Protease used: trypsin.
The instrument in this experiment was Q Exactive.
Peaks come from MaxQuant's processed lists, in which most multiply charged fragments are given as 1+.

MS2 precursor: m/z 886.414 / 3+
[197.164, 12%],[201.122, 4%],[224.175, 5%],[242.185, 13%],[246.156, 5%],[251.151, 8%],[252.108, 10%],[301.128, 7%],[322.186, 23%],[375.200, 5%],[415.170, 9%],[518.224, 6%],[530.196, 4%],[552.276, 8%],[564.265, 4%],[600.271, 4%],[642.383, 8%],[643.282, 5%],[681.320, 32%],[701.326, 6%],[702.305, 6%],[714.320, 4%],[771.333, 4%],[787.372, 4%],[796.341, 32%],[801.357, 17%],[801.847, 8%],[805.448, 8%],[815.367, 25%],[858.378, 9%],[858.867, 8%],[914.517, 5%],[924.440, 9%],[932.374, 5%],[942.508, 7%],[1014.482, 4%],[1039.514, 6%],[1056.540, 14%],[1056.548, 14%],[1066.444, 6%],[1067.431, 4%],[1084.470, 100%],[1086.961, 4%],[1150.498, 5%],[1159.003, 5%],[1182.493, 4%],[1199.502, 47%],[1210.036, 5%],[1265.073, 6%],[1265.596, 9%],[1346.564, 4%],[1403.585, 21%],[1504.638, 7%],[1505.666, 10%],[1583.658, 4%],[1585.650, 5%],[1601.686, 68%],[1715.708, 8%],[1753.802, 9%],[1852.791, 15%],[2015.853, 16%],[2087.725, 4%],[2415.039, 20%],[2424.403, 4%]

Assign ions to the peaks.
y2 = 322.186; y4 = 552.276; y5 = 681.320; y6 = 796.341; y7 = 924.440; y8 = 1084.470; y9 = 1199.502; y10 = 1346.564; y11 = 1403.585; y11^2 = 702.305; y12 = 1504.638; y13 = 1601.686; y13^2 = 801.357; y14 = 1715.708; y14^2 = 858.378; y15 = 1852.791; y16 = 2015.853; y21^2 = 1265.073; b2 = 242.185; b6 = 642.383; b7 = 805.448; b8 = 942.508; b9 = 1056.548; b14^2 = 787.372; y8-18 = 1066.444; y8-17 = 1067.431; y13-18 = 1583.658; b2-18 = 224.175; b9-17 = 1039.514; internal-HN = 252.108; internal-YH = 301.128; internal-YHN = 415.170; internal-PTGFN(deam) = 518.224; internal-DYHN = 530.196

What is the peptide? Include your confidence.
KLTALDYHNPTGFN(deam)C(cam)KDETEFR, probability 0.99

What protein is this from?
RNA transcription, translation and transport factor protein (RGD1304704, A6KKK8), residues 5 to 26 (shared; other genes: 1).

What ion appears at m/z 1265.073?
m/z 1265.073 is identified as y21^2, representing the last 21 residues (LTALDYHNPTGFNCKDETEFR), charge 2+.

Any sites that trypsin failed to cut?
2 missed, following K1 and K16.

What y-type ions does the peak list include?
y2, y4, y5, y6, y7, y8, y9, y10, y11, y12, y13, y14, y15, y16 and y21.